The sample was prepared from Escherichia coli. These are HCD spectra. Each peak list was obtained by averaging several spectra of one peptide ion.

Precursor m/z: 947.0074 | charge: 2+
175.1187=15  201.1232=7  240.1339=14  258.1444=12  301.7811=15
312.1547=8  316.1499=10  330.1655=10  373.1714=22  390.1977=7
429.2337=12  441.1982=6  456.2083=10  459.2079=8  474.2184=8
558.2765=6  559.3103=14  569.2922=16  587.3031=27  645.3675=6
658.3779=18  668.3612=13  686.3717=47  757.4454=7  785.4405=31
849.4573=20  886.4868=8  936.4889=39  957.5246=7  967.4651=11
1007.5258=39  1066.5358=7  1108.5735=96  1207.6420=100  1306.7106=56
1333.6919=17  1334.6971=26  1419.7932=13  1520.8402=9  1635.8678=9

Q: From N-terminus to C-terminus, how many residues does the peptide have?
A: Residue count: 17.

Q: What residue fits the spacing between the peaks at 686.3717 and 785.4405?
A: The gap comes to 99.0688. The residue that fits is valine (V), residue mass 99.0684.

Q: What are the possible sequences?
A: KEDTLVVTASGFTQQLR (very high)

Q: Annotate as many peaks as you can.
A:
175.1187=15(y1)  201.1232=7(internal-VT)  240.1339=14(b2-H2O)  258.1444=12(b2)  301.7811=15(unknown)
312.1547=8(internal-DTL-H2O)  316.1499=10(unknown)  330.1655=10(internal-DTL)  373.1714=22(b3)  390.1977=7(unknown)
429.2337=12(internal-DTLV)  441.1982=6(unknown)  456.2083=10(b4-H2O)  459.2079=8(internal-EDTL)  474.2184=8(b4)
558.2765=6(unknown)  559.3103=14(a5)  569.2922=16(b5-H2O)  587.3031=27(b5)  645.3675=6(y5)
658.3779=18(a6)  668.3612=13(b6-H2O)  686.3717=47(b6)  757.4454=7(a7)  785.4405=31(b7)
849.4573=20(y7)  886.4868=8(b8)  936.4889=39(y8)  957.5246=7(b9)  967.4651=11(unknown)
1007.5258=39(y9)  1066.5358=7(unknown)  1108.5735=96(y10)  1207.6420=100(y11)  1306.7106=56(y12)
1333.6919=17(unknown)  1334.6971=26(unknown)  1419.7932=13(y13)  1520.8402=9(y14)  1635.8678=9(y15)

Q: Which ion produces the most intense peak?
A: It is y11 at m/z 1207.6420: the last 11 residues (VTASGFTQQLR), charge 1+.

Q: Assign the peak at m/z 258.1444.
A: The ion b2 gives the peak at m/z 258.1444; it corresponds to the first 2 residues (KE), charge 1+.